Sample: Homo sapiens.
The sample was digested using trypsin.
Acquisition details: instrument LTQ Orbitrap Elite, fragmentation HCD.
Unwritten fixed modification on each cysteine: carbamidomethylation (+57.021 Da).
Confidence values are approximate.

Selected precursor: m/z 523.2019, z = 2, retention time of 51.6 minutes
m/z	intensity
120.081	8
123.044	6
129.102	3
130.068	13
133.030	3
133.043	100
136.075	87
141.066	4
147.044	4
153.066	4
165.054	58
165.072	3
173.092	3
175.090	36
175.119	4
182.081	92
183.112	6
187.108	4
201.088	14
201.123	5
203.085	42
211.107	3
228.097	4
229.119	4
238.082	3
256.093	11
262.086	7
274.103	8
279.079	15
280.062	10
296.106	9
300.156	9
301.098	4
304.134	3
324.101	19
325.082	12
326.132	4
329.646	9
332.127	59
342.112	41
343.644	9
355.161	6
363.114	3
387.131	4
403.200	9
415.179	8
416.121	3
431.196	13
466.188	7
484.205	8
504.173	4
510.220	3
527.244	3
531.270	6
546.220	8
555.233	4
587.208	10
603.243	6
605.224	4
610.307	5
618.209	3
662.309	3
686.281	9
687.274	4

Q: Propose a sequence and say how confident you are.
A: MAEVDGTCY
Confidence: 0.99

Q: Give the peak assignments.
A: 133.043 imm C(cam); 136.075 imm Y; 173.092 AE-CO internal; 175.090 a2; 182.081 y1; 201.088 AE internal; 201.123 EV-CO internal; 203.085 b2; 211.107 EV-H2O internal; 229.119 EV internal; 256.093 DGT-H2O internal; 262.086 TC internal; 274.103 DGT internal; 300.156 AEV internal; 304.134 a3; 324.101 y2-H2O; 332.127 b3; 342.112 y2; 403.200 a4; 415.179 AEVD internal; 431.196 b4; 546.220 b5; 603.243 b6; 686.281 b7-H2O